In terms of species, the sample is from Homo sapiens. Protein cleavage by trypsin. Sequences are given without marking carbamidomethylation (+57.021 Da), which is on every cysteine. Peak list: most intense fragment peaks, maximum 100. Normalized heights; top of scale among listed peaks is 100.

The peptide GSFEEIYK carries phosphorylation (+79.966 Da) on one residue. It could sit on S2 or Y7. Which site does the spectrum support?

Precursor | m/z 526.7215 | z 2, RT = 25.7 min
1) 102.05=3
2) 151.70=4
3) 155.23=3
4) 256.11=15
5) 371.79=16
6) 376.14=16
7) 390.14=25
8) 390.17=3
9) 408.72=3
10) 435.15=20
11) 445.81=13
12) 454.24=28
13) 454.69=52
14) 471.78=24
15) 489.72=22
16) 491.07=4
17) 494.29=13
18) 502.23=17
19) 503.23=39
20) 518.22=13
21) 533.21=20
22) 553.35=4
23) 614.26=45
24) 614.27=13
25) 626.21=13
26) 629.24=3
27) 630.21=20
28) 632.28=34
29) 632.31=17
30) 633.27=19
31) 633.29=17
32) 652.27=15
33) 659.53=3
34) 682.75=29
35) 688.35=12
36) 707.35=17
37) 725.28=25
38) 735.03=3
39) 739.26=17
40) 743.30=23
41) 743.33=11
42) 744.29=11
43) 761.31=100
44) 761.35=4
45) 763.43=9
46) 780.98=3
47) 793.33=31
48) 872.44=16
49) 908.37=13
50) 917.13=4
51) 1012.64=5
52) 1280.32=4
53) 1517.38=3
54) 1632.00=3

The site of modification is Y7; the peptide is GSFEEIY[+79.9663]K. y6 2+ at 454.69, y3 at 503.23 and y5 at 761.31 will fit Y7 but will not fit S2.

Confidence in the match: 99%
Peaks accounted for: 761.31 y5; 454.69 y6 2+; 614.26 y4-H2O; 503.23 y3; 632.28 y4; 390.14 y2; 743.30 y5-H2O; 518.22 parent-NH3 2+; 908.37 y6; 744.29 y5-NH3